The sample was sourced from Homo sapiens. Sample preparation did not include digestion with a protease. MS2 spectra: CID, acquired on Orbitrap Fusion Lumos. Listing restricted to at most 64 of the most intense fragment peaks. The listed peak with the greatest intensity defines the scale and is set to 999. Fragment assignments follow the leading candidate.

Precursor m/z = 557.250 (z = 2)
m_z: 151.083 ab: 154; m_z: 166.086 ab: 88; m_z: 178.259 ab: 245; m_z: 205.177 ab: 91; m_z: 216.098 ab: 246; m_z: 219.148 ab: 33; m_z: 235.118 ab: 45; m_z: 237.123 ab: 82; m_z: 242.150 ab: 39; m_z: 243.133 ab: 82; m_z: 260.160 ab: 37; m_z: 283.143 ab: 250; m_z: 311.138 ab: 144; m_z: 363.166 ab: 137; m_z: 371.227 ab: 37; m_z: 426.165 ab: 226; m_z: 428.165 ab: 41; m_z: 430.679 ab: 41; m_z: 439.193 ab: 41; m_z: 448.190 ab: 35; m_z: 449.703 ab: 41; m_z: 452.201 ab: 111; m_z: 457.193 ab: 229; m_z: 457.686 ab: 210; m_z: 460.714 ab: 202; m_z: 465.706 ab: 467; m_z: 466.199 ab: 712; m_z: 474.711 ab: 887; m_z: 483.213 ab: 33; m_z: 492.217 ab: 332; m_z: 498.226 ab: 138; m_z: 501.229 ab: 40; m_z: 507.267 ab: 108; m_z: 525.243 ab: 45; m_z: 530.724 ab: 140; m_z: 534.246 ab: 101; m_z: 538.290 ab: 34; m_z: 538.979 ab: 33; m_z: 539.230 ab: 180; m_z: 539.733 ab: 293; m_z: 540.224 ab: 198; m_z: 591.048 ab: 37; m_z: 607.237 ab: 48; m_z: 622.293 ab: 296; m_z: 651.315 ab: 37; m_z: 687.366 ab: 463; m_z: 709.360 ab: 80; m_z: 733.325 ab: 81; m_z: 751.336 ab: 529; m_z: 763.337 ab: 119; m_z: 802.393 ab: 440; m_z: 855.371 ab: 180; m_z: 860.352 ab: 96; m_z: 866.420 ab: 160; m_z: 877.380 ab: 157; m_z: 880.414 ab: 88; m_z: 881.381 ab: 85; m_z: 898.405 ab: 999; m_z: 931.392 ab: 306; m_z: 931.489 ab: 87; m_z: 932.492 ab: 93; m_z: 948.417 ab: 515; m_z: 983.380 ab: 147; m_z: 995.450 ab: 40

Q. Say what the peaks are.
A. y1 (166.09); b2 (216.10); y2 (237.12); b3 (363.17); b7-17^2 (430.68); b7^2 (439.19); y7^2 (449.70); b8-18^2 (465.71); b8-17^2 (466.20); b8^2 (474.71); y4 (507.27); b5 (607.24); y5 (622.29); y6-18 (733.33); y6 (751.34); b6 (763.34); b7-17 (860.35); b7 (877.38); y7-17 (881.38); y7 (898.41); b8-17 (931.39); b8 (948.42)

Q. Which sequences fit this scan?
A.
1. TNFEDRNAF | 0.99

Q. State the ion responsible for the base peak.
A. m/z 898.405 corresponds to y7, i.e. the last 7 residues (FEDRNAF), charge 1+.

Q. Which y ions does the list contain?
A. y1, y2, y4, y5, y6 and y7.

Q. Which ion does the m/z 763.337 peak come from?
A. The identity of the m/z 763.337 peak is b6: the first 6 residues (TNFEDR), charge 1+.

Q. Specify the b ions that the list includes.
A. b2, b3, b5, b6, b7 and b8.